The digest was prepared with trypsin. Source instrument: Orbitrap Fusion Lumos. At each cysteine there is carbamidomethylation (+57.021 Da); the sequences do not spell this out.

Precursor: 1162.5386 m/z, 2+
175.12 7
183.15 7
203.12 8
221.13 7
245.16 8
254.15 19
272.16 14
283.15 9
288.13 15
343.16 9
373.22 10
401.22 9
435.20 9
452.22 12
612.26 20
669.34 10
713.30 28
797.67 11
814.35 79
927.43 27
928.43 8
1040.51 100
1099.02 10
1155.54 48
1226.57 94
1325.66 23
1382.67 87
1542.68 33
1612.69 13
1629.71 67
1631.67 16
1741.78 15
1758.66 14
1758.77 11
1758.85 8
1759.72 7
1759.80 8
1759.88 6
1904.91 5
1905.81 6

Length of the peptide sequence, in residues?
The peptide has 21 residues.

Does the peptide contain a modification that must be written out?
Negative.

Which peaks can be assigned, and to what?
175.12 is y(1) +R | 452.22 is y(4) +YGG | 612.26 is y(5) +C | 713.30 is y(6) +T | 814.35 is y(7) +T | 927.43 is y(8) +I | 1040.51 is y(9) +L | 1155.54 is y(10) +D | 1226.57 is y(11) +A | 1325.66 is y(12) +V | 1382.67 is y(13) +G | 1542.68 is y(14) +C | 1629.71 is y(15) +S | 1758.77 is y(16) +E | 272.16 is b(3) +LGT | 435.20 is y(4)-NH3 | 1612.69 is y(15)-NH3 | 1741.78 is y(16)-NH3 | 254.15 is b(3)-H2O | 401.22 is b(4)-H2O | 343.16 is internal-GVAD

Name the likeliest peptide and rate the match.
LGTFFESCGVADLITTCYGGR (99%)

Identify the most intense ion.
m/z 1040.51, ion y(9), the last 9 residues (LITTCYGGR), charge 1+.

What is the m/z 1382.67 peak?
m/z 1382.67 is labelled y(13), which refers to the last 13 residues (GVADLITTCYGGR), charge 1+.

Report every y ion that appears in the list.
y1, y4, y5, y6, y7, y8, y9, y10, y11, y12, y13, y14, y15 and y16.